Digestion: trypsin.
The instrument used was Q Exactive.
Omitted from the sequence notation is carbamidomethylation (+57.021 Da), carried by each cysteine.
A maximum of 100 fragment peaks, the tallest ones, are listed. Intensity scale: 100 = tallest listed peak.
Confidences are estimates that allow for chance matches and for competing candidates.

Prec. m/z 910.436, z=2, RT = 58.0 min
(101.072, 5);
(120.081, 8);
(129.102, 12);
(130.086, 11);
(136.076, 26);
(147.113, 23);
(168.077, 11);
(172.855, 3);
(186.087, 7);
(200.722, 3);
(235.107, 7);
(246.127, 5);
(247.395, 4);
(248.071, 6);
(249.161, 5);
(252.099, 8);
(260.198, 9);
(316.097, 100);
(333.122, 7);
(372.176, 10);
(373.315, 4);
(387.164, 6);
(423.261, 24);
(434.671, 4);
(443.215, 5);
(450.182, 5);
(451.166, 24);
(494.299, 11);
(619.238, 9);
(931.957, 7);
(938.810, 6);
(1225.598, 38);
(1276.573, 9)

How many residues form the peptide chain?
Residues: 15.

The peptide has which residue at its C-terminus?
K, that is, lysine.

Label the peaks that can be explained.
147.113	y1 +K
260.198	y2 +L
423.261	y3 +Y
494.299	y4 +A
1225.598	y10
186.087	b2 +QG
333.122	b3 +M(ox)
129.102	y1-H2O
130.086	y1-NH3
168.077	b2-H2O
316.097	b3-NH3
101.072	a1
235.107	internal-AY
248.071	internal-SC
372.176	internal-IEE
443.215	internal-EEIA
136.076	immonium Y

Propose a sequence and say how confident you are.
* QGM(ox)YVSCIEEIAYLK [99%]